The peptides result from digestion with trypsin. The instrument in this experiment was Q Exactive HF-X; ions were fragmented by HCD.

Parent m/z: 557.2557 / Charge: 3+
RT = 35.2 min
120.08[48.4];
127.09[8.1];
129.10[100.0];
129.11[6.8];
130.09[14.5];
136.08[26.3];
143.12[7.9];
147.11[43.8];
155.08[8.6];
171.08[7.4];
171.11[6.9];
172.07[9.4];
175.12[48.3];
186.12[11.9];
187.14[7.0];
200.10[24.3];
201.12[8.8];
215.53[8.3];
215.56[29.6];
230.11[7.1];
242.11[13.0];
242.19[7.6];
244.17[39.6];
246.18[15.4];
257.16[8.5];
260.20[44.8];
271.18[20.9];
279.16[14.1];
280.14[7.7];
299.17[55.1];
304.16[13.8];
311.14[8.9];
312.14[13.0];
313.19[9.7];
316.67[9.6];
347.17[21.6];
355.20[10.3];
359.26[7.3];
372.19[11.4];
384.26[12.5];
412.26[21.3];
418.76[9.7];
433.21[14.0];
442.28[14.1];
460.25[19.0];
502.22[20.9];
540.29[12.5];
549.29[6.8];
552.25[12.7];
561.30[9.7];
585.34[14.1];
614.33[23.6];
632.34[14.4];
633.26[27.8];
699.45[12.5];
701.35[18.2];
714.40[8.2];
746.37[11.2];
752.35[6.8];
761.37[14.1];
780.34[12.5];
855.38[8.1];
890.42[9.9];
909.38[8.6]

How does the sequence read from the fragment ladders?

Given a precursor m/z of 557.2557 and a charge of 3+, the neutral mass equals 1668.745 Da.

Take water plus a proton (19.018) as the start and read the y series from the C-terminus:
y1 175.12: +156.10 = R
y2 304.16: +129.04 = E
y3 433.21: +129.05 = E
y4 561.30: +128.09 = K
y5 632.34: +71.04 = A
y6 761.37: +129.03 = E
y7 890.42: +129.05 = E
From the final y ion to the whole peptide (MH+): 779.33 = residues left unassigned

b series, N-terminal end first, starting from the mass of a proton (1.007):
b? 502.22: +501.21 = residues left unassigned
b? 633.26: +131.04 = M
b? 780.34: +147.08 = F
b? 909.38: +129.04 = E

Sequence with mass gaps: {501.21}MFEEAKEER.

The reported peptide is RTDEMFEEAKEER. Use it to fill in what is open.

501.21 Da is RTDE, whose residues add up to 501.218.
The peptide's calculated mass is 1668.741 Da.

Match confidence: high, 99%
Marked peaks:
| m/z | ion |
|---|---|
| 120.08 | Imm-F |
| 129.11 | a1+ |
| 175.12 | y1+ |
| 304.16 | y2+ |
| 316.67 | y5++ |
| 372.19 | y6-H2O++ |
| 433.21 | y3+ |
| 502.22 | b4+ |
| 561.30 | y4+ |
| 614.33 | y5-H2O+ |
| 632.34 | y5+ |
| 633.26 | b5+ |
| 761.37 | y6+ |
| 780.34 | b6+ |
| 890.42 | y7+ |
| 909.38 | b7+ |